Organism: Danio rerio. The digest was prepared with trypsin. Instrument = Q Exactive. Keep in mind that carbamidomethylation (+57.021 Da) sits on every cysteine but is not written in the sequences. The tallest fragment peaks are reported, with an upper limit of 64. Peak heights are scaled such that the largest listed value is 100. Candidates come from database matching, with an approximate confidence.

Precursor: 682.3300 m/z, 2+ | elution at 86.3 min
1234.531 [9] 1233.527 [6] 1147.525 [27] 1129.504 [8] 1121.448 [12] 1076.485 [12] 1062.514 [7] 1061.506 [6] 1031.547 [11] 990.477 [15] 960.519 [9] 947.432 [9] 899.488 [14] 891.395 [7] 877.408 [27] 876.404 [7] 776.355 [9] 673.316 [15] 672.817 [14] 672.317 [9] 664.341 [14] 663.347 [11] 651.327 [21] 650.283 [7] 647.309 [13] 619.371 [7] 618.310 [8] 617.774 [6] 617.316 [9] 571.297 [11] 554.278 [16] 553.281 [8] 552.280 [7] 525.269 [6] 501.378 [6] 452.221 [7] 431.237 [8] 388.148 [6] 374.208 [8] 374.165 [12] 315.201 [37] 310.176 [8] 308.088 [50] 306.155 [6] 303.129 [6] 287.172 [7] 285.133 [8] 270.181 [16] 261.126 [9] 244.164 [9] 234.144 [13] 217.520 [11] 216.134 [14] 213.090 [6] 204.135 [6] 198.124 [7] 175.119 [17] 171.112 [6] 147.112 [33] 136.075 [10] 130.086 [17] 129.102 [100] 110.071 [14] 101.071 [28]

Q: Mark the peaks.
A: [(175.12, "y1"), (374.21, "y3"), (431.24, "y4"), (647.31, "y6"), (776.36, "y7"), (877.41, "y8"), (990.48, "y9"), (1061.51, "y10"), (303.13, "b3"), (374.17, "b4"), (673.32, "p-H2O^2+"), (101.07, "immonium Q"), (1062.51, "y10 isotope")]

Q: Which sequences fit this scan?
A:
1. SSQALTETDGAQR (0.90)